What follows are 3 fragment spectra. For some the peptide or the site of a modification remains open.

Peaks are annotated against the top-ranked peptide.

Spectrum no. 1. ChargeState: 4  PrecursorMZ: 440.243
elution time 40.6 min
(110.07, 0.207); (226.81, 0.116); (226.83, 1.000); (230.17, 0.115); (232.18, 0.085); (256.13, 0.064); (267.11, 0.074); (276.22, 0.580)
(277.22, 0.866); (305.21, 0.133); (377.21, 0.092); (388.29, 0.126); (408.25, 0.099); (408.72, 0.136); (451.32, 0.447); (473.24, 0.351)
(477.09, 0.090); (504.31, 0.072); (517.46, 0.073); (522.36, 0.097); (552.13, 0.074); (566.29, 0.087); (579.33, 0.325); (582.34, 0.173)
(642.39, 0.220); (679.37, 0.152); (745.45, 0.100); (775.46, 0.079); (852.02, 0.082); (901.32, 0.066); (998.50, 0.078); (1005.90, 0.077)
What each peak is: 451.32 is y1 +K(tmtpro) | 522.36 is y2 +A | 566.29 is b2 +(tmtpro)-M(ox)N | 679.37 is b3 +I | 408.72 is b4(2+) +H | 473.24 is b5(2+) +E | 110.07 is Imm-H | 305.21 is intact tag
Call: (tmtpro)-M(ox)NIHEYQAK(tmtpro) (confidence 50%); (tmtpro)-M(ox)NLHEYQAK(tmtpro) (confidence 50%)
These differ only by I and L, which have the same mass.

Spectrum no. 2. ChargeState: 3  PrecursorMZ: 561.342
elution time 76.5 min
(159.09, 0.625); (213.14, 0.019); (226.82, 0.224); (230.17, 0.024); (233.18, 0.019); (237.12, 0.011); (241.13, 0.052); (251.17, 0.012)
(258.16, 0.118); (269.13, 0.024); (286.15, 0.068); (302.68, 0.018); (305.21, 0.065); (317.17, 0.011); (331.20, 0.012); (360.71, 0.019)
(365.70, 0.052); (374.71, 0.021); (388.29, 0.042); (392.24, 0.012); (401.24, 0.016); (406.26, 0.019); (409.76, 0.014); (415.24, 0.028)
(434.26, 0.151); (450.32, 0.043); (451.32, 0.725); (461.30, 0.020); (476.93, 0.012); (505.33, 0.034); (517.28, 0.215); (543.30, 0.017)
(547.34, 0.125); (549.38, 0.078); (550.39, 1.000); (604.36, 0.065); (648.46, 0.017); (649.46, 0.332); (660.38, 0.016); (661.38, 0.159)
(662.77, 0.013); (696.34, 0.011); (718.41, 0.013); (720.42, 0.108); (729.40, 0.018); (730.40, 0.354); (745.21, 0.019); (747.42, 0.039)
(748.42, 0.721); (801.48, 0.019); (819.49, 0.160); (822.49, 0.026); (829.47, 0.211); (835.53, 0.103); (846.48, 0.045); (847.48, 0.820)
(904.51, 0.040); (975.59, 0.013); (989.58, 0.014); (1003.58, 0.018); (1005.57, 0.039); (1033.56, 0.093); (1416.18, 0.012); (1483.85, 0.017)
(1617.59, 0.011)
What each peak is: 451.32 is y1 +K(tmtpro) | 550.39 is y2 +V | 649.46 is y3 +V | 835.53 is y4 +W | 434.26 is b1 +(tmtpro)-E | 547.34 is b2 +I | 604.36 is b3 +G | 661.38 is b4 +G | 748.42 is b5 +S | 847.48 is b6 +V | 1033.56 is b7 +W | 409.76 is y4-NH3(2+) | 730.40 is b5-H2O | 829.47 is b6-H2O | 406.26 is a1 | 720.42 is a5 | 819.49 is a6 | 1005.57 is a7 | 258.16 is int. VW-CO | 286.15 is int. VW | 159.09 is Imm-W | 305.21 is intact tag
Call: (tmtpro)-EIGGSVWVVK(tmtpro) (confidence 99%)
Molecular formula: C66[13C]14H130N14[15N]4O20

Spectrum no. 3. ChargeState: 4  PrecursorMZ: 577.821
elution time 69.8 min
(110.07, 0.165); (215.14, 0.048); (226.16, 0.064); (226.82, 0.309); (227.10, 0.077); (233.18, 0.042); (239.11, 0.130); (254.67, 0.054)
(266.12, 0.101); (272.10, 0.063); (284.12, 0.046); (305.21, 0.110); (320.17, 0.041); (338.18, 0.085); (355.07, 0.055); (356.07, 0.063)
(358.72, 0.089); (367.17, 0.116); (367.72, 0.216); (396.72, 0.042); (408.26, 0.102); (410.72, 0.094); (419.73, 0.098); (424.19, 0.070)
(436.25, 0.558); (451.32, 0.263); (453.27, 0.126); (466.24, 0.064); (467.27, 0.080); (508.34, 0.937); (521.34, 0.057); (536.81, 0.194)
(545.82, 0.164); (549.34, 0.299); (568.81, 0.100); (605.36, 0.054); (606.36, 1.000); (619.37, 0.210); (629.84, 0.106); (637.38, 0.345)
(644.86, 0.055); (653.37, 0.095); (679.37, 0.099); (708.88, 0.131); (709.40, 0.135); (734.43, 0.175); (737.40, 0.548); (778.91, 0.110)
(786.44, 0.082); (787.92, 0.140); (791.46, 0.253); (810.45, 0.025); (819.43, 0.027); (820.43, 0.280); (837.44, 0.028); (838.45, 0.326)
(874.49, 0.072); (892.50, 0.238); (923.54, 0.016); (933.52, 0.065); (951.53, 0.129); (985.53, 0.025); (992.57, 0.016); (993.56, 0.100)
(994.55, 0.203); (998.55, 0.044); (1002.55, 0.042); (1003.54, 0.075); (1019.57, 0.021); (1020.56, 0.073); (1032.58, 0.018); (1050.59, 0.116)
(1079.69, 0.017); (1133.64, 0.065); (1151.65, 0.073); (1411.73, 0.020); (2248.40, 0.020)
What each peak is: 451.32 is y1 +K(tmtpro) | 226.16 is y1(2+) | 508.34 is y2 +G | 254.67 is y2(2+) | 637.38 is y3 +E | 734.43 is y4 +P | 367.72 is y4(2+) | 791.46 is y5 +G | 892.50 is y6 +T | 1020.56 is y7 +Q | 629.84 is y9(2+) +TH | 679.37 is y10(2+) +V | 786.44 is y12(2+) +TL | 436.25 is b1 +(tmtpro)-M | 549.34 is b2 +I | 606.36 is b3 +G | 737.40 is b4 +M | 838.45 is b5 +T | 951.53 is b6 +L | 1050.59 is b7 +V | 1151.65 is b8 +T | 644.86 is b9(2+) +H | 708.88 is b10(2+) +Q | 787.92 is b12(2+) +TG | 619.37 is y3-H2O | 358.72 is y4-H2O(2+) | 874.49 is y6-H2O | 1002.55 is y7-H2O | 1003.54 is y7-NH3 | 820.43 is b5-H2O | 933.52 is b6-H2O | 1032.58 is b7-H2O | 1133.64 is b8-H2O | 778.91 is b12-H2O(2+) | 408.26 is a1 | 521.34 is a2 | 709.40 is a4 | 810.45 is a5 | 923.54 is a6 | 215.14 is int. TL | 227.10 is int. PE | 239.11 is int. TH | 266.12 is int. HQ | 284.12 is int. GPE | 320.17 is int. VTH-H2O | 338.18 is int. VTH | 367.17 is int. THQ | 424.19 is int. HQTG | 466.24 is int. VTHQ | 110.07 is Imm-H | 305.21 is intact tag
Call: (tmtpro)-MIGMTLVTHQTGPEGK(tmtpro) (confidence 99%)
Molecular formula: C88[13C]14H172N22[15N]4O29S2

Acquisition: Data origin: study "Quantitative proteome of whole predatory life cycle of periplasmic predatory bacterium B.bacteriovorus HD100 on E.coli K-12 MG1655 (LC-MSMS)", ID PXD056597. Origin (species): Bdellovibrio bacteriovorus HD100. Digest: trypsin. Data were collected on Orbitrap Fusion Lumos.